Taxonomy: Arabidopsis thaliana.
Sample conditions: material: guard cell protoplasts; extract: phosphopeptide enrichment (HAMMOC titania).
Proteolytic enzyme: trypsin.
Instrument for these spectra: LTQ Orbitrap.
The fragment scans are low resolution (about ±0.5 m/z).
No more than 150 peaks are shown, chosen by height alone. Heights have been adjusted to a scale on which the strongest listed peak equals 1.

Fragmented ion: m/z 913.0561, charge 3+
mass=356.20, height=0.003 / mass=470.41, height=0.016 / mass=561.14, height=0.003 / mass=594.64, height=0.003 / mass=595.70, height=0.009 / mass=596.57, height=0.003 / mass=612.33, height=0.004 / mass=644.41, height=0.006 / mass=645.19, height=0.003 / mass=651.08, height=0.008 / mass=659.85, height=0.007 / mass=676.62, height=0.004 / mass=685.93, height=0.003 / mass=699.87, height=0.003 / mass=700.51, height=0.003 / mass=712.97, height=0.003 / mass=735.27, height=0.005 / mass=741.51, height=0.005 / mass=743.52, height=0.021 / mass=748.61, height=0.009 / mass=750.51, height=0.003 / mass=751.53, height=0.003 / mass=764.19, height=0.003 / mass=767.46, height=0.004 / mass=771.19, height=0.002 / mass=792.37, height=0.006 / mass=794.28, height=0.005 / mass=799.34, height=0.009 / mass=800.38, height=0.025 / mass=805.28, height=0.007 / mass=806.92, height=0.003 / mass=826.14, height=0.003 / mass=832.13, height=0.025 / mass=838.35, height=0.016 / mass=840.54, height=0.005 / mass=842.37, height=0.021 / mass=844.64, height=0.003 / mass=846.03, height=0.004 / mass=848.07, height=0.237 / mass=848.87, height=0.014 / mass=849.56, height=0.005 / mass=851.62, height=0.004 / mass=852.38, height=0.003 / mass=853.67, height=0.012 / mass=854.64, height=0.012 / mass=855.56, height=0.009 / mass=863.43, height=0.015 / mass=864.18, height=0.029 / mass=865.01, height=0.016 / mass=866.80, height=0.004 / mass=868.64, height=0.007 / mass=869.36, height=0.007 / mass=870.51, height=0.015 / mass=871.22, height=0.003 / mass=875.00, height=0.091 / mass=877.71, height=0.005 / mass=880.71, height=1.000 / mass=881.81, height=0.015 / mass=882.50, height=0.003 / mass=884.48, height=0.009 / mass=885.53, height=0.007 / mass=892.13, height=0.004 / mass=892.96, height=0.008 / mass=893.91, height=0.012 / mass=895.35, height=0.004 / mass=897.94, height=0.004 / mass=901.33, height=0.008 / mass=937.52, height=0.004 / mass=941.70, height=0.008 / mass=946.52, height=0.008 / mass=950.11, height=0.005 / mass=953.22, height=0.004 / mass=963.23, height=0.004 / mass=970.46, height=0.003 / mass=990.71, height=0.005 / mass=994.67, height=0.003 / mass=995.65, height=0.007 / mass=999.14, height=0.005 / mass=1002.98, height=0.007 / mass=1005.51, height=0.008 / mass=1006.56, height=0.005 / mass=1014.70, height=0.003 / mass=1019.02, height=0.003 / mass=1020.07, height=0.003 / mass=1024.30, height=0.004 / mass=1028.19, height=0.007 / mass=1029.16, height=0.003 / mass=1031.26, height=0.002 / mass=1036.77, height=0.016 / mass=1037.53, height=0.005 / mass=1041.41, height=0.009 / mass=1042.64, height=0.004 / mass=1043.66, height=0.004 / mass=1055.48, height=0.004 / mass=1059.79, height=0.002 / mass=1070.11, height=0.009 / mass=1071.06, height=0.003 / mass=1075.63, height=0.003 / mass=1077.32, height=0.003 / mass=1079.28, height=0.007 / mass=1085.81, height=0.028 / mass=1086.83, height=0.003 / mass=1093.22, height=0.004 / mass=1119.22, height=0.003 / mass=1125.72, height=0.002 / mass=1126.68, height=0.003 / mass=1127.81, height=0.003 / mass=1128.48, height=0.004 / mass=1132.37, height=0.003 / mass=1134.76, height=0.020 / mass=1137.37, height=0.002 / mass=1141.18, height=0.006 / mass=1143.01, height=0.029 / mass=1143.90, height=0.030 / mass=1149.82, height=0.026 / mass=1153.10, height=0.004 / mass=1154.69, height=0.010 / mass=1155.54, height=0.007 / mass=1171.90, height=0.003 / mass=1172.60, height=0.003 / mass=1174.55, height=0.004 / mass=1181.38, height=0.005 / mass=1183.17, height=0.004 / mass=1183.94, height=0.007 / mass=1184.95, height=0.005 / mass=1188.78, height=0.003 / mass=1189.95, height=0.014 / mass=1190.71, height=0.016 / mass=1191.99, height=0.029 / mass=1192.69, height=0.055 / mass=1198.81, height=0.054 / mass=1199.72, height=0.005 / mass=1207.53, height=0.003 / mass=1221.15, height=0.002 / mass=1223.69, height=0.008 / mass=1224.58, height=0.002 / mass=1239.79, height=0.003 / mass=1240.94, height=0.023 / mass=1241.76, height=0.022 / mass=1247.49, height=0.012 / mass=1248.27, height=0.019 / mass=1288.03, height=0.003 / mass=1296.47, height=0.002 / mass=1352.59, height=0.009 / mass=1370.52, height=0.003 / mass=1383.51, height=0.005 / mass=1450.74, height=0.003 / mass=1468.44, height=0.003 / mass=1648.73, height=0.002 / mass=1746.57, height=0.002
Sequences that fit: {"KQPEEENGELS[Phospho]ES[Phospho]EKDYDLLPK": "highly likely, 85%", "anything else": "less likely, 15%"}
Modifications: phosphorylation on S11 and phosphorylation on S13
Chemical formula: C110H175N27O50P2
Error: +0.3 ppm
Explained intensity: 48%
Cleavages seen: 2 of 21
Measured neutral mass: 2736.146 Da
Residues whose order the peaks leave open: K1-Q2, P3-D18, L19-K22
Ion assignments: 880.71 (prec-H3PO4 3+); 1198.81 (b20-H3PO4 2+); 1143.90 (y19-H3PO4 2+); 1191.99 (y20-H3PO4 2+); 1085.81 (b18-H3PO4 2+); 1240.94 (y20 2+); 743.52 (y12-H3PO4 2+); 1134.76 (b18 2+)